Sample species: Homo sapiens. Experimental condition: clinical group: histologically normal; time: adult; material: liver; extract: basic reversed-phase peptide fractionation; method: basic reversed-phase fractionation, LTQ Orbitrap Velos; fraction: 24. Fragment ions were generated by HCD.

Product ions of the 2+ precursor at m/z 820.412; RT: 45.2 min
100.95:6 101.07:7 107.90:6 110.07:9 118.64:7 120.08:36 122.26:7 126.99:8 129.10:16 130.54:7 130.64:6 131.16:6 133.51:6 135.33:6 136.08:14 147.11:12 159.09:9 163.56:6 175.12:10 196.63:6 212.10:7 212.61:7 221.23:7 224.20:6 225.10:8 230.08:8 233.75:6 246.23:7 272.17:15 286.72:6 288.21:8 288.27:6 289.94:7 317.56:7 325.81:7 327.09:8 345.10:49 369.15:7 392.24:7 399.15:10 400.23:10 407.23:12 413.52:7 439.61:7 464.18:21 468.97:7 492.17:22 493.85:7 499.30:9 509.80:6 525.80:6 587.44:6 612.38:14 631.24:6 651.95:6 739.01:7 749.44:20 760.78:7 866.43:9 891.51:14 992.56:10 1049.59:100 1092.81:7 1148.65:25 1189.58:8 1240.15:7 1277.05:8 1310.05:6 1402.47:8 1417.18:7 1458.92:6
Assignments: 175.12 is y1, 272.17 is y2, 400.23 is y3, 499.30 is y4, 612.38 is y5, 749.44 is y6, 891.51 is y8, 992.56 is y9, 1049.59 is y10, 1148.65 is y11, 230.08 is b3, 345.10 is b4, 492.17 is b5, 327.09 is b4-H2O, 464.18 is a5, 101.07 is imm Q, 110.07 is imm H, 120.08 is imm F
Candidates, best first:
#1 DGGDFVGTAAHLVQPR | 99%
PTMs: none | Chemical formula: C71H110N22O23 | Precursor neutral mass: 1638.809 Da | Order not fixed by the main ion series: D1-G3